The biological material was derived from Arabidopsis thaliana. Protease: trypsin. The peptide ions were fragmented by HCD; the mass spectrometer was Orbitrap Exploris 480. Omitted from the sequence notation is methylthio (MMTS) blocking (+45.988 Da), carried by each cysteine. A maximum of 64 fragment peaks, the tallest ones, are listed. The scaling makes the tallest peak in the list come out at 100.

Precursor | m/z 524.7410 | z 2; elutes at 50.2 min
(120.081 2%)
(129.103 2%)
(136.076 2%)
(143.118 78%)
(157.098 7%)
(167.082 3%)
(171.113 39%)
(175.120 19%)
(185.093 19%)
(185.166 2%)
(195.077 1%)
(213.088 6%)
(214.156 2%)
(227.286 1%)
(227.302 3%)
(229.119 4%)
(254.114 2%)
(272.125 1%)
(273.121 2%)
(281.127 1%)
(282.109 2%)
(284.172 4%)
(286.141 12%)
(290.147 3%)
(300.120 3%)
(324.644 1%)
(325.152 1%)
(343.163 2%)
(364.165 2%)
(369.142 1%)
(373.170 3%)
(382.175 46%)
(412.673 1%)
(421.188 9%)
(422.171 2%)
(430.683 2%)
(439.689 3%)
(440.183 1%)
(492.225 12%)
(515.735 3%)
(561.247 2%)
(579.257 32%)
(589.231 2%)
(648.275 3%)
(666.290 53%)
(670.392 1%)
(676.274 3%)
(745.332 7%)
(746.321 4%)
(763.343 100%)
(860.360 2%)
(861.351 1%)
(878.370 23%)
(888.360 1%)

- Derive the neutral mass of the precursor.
  The neutral mass is 1047.467 Da, from (m/z − 1.00728) × 2.

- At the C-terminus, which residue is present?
  Arginine, i.e. R.

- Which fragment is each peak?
  m/z 175.12: y_1 +R
m/z 290.15: y_2 +D
m/z 421.19: y_3 +M
m/z 492.23: y_4 +A
m/z 579.26: y_5 +S
m/z 666.29: y_6 +S
m/z 763.34: y_7 +P
m/z 382.18: y_7^2+
m/z 878.37: y_8 +D
m/z 439.69: y_8^2+
m/z 171.11: b_2 +GL
m/z 286.14: b_3 +D
m/z 273.12: y_2-NH3
m/z 561.25: y_5-H2O
m/z 281.13: y_5-H2O^2+
m/z 648.28: y_6-H2O
m/z 324.64: y_6-H2O^2+
m/z 745.33: y_7-H2O
m/z 746.32: y_7-NH3
m/z 373.17: y_7-H2O^2+
m/z 860.36: y_8-H2O
m/z 861.35: y_8-NH3
m/z 430.68: y_8-H2O^2+
m/z 143.12: a_2
m/z 515.74: precursor-H2O^2+
m/z 157.10: PS-CO internal
m/z 167.08: PS-H2O internal
m/z 185.09: PS internal
m/z 213.09: DP internal
m/z 229.12: LD internal
m/z 254.11: PSS-H2O internal
m/z 272.13: PSS internal
m/z 282.11: DPS-H2O internal
m/z 300.12: DPS internal
m/z 343.16: PSSA internal
m/z 589.23: PSSAMD internal

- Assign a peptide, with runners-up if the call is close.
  {"GLDPSSAMDR": 0.99}

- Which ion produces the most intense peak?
  The peak at m/z 763.343 is the ion y_7, which here means the last 7 residues (PSSAMDR), charge 1+.

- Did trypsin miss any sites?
  Count: 0.

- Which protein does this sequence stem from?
  Nucleolar GTP-binding protein 1 (At1g50920, Q9C6I8), residues 546 to 555; the same sequence is also encoded elsewhere (other genes: 1).

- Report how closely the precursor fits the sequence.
  That is an error of +1.8 ppm, since the calculated m/z is 524.7400.